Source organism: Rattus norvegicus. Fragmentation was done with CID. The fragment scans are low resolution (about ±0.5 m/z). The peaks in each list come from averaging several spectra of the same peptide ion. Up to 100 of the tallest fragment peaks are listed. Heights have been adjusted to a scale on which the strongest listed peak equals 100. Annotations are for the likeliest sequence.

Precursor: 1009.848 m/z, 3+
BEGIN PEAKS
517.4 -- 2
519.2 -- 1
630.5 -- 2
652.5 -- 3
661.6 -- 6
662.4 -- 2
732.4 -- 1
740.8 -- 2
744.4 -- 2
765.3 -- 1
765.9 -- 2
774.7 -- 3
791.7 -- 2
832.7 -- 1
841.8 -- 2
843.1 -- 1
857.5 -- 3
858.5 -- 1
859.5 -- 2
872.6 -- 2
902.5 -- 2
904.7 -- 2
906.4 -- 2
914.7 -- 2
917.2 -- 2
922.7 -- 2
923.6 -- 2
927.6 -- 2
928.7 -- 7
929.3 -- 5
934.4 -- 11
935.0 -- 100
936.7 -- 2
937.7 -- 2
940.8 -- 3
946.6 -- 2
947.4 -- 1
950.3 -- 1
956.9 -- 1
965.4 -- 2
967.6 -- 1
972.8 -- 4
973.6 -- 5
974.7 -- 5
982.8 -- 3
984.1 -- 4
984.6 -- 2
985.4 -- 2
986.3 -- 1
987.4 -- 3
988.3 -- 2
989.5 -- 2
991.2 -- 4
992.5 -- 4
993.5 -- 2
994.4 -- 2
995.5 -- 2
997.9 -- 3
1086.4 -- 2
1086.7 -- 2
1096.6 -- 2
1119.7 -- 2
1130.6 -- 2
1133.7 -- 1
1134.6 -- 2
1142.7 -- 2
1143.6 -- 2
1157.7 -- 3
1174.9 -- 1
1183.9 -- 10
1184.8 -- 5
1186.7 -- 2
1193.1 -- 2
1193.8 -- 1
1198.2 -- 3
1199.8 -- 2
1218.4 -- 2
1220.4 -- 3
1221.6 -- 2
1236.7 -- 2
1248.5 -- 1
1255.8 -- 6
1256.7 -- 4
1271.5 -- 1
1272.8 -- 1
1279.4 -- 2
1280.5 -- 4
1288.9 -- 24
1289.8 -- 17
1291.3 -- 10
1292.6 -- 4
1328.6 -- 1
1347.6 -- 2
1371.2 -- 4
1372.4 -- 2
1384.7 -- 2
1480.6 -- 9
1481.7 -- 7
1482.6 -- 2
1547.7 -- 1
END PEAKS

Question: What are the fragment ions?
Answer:
630.5  y6
857.5  y8
1119.7  y10
1480.6  y13
1183.9  y20²⁺
1288.9  y22²⁺
934.4  y24³⁺
1142.7  b19²⁺
1199.8  b20²⁺
1384.7  b24²⁺
858.5  y8 13C
1481.7  y13 13C

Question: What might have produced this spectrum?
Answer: Q[-17.0265]DPKPLPYLC[+57.0215]HSQPYTFDINLSVALK, 0.99

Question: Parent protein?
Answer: Fumarylacetoacetase (Fah, P25093), residues 279 to 304.